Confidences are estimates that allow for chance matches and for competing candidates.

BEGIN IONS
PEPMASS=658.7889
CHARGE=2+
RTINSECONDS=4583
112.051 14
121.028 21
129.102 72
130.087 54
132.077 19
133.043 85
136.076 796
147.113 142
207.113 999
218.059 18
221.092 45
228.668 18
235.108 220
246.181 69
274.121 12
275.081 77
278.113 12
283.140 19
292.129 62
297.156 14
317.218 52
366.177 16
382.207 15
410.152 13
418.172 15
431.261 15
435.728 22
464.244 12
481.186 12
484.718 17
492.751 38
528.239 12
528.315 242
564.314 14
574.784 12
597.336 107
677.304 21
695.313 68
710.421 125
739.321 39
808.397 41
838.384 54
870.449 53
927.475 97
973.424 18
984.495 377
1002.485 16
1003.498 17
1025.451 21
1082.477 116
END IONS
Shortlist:
#1 AYGGC(cam)LS(ph)PNAVK (confident)
Mods: carbamidomethylation on C5 and phosphorylation on S7 | Mass error: +0.0 ppm | Bond coverage: 10 of 11 | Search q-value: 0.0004 | Protein match: Large ribosomal subunit protein eL34 (rpl-34, A3QMC5) | Residues: 75-86 | Order taken from the database: A1-Y2
Labelled peaks: 129.102 = y1-H2O; 130.087 = y1-NH3; 133.043 = Imm-C(cam); 136.076 = Imm-Y; 147.113 = y1; 207.113 = a2; 218.059 = internal-GC(cam); 221.092 = internal-YG; 235.108 = b2; 246.181 = y2; 274.121 = b3-H2O; 275.081 = internal-GGC(cam); 278.113 = internal-YGG; 283.140 = internal-PNA; 292.129 = b3; 317.218 = y3; 382.207 = internal-PNAV; 431.261 = y4; 435.728 = y8-H3PO4^2+; 464.244 = y9-H3PO4^2+; 484.718 = y8^2+; 492.751 = y10-H3PO4^2+; 528.315 = y5; 597.336 = y6-H3PO4; 677.304 = y6-H2O; 695.313 = y6; 710.421 = y7-H3PO4; 808.397 = y7; 870.449 = y8-H3PO4; 927.475 = y9-H3PO4; 973.424 = b10-H3PO4; 984.495 = y10-H3PO4; 1025.451 = y9; 1082.477 = y10

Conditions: The origin of the sample is Caenorhabditis elegans. Sample conditions: material: whole animals, neuronal proteins labelled by TurboID; genotype: pkc-1(nj3) loss of function; pan-neuronal TurboID; time: young adult; extract: streptavidin-enriched proteins, phosphopeptides. The digestion used trypsin. Mass spectrometer Q Exactive HF, fragmentation HCD.